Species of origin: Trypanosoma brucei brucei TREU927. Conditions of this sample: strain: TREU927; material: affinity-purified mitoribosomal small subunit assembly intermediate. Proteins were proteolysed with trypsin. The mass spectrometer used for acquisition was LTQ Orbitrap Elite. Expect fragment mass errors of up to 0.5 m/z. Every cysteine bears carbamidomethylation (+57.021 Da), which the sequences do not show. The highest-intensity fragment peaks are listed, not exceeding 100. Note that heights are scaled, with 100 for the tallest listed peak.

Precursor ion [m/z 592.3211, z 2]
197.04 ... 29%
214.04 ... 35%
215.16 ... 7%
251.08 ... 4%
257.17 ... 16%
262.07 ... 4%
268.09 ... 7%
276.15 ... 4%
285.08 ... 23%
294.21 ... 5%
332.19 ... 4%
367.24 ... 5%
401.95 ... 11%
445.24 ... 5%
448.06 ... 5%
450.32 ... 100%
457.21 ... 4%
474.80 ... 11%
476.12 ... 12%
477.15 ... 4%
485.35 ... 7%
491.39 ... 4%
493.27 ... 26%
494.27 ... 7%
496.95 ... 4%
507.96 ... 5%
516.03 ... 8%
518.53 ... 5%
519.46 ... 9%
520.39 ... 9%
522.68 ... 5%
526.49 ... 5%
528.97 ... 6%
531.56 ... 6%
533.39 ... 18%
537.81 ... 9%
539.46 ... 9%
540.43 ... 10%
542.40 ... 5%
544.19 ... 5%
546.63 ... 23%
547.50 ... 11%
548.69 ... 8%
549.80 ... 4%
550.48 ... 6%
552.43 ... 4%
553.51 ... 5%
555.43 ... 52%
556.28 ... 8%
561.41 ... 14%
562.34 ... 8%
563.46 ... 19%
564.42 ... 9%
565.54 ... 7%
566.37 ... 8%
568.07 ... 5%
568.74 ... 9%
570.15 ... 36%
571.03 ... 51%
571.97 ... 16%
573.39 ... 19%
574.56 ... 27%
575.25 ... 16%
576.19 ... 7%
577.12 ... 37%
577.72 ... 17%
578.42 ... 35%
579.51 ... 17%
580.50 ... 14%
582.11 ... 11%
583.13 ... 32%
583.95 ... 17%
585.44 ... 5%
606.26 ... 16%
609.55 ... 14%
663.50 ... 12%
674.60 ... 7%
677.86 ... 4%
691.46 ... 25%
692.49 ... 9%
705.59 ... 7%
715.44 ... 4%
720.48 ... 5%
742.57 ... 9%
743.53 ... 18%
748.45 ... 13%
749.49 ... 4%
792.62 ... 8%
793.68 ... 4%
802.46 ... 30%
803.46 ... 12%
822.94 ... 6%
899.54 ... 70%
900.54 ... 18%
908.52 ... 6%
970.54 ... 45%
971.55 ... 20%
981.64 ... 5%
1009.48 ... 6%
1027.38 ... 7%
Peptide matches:
1) GRAPPVIGCTR 0.99
Modified residues: only the fixed ones | Bond coverage: 8 of 10 | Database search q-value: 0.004 | Termini: one end was not made by the enzyme
Matched peaks:
197.04  b2-NH3
214.04  b2
257.17  a3
268.09  b3-NH3
276.15  y2
285.08  b3
401.95  y7(2+)
450.32  y8(2+)
493.27  y4
494.27  y4 iso1
561.41  b6-NH3
578.42  b6
579.51  b6 iso1
583.13  prec-H2O(2+)
606.26  y5
663.50  a7
691.46  b7
692.49  b7 iso1
720.48  a8
748.45  b8
749.49  b8 iso1
802.46  y7
803.46  y7 iso1
899.54  y8
900.54  y8 iso1
908.52  b9
970.54  y9
971.55  y9 iso1
1009.48  b10